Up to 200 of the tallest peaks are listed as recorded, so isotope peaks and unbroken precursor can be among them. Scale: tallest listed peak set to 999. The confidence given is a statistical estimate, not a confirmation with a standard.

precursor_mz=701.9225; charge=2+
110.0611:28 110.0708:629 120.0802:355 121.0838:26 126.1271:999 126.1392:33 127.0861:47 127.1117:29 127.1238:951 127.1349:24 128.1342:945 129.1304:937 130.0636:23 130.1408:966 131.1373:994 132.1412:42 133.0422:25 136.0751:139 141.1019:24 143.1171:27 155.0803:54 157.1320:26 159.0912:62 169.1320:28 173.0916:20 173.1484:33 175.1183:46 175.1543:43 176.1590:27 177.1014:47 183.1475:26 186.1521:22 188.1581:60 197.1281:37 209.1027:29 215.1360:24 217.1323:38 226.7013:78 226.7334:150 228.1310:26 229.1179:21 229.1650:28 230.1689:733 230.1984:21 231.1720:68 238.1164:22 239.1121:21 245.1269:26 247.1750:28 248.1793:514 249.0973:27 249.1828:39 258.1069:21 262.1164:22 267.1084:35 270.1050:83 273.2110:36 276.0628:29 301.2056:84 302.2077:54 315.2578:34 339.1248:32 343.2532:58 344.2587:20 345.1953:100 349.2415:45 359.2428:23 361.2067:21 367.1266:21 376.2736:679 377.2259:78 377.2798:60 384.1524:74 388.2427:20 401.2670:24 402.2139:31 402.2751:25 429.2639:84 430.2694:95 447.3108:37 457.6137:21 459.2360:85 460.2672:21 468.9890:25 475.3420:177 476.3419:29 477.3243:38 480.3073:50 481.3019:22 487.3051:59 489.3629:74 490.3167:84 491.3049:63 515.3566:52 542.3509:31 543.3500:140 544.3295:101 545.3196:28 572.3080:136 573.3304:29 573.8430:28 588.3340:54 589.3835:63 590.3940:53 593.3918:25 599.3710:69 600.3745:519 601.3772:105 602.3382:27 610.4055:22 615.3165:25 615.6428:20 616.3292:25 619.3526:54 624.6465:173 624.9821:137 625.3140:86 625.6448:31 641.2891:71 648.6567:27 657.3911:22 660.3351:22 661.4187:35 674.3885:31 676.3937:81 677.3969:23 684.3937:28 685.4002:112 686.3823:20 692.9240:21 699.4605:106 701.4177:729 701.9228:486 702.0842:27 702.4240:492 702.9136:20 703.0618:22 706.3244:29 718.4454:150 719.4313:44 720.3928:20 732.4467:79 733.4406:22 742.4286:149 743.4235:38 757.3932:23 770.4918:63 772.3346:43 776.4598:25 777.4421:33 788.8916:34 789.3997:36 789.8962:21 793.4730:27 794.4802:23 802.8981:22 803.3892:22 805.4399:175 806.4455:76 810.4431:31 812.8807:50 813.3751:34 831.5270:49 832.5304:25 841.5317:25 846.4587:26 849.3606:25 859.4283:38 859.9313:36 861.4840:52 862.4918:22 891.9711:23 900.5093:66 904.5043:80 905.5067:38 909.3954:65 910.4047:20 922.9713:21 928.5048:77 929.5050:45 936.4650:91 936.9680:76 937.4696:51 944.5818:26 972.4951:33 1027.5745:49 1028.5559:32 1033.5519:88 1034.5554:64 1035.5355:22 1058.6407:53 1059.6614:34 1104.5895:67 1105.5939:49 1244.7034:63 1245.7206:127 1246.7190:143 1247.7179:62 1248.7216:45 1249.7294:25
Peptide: (+229.16)-DGGILGWVK(+229.16) (confident)
Modified residues: a TMT 6/10/11-plex tag on the N-terminus and a TMT 6/10/11-plex tag on K9 | Molecular formula: C60[13C]8H109N13[15N]2O16 | Precursor error: -5.8 ppm | Bond coverage: 8 of 8 | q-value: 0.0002 | Residues whose order the peaks leave open: none
Peak labels:
126.13 tag reporter
131.14 tag reporter
130.14 tag reporter
127.12 tag reporter
128.13 tag reporter
129.13 tag reporter
230.17 cleaved tag
376.27 y(1)
702.42 p++ iso1
701.92 p++
475.34 y(2)
718.45 y(4)
742.43 b(6)
685.40 b(5)
345.20 b(1)
459.24 b(3)
928.50 b(7)
231.17 cleaved tag iso1
900.51 a(7)
159.09 immonium W
377.28 y(1) iso1
1058.64 y(8)
831.53 y(5)
1027.57 b(8)
929.51 b(7) iso1
132.14 tag reporter iso1
743.42 b(6) iso1
661.42 y(3)
1059.66 y(8) iso1
402.21 b(2)
476.34 y(2) iso1
228.13 GGI internal
832.53 y(5) iso1
127.13 tag reporter
359.24 y(1)-NH3
692.92 p-H2O++
702.91 p++ iso2

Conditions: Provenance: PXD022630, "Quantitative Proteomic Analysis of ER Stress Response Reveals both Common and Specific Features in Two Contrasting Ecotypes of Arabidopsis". organism=Arabidopsis thaliana. Sample details: material: whole seedlings. The proteins had been digested by trypsin. Instrument: Q Exactive (fragmentation by HCD).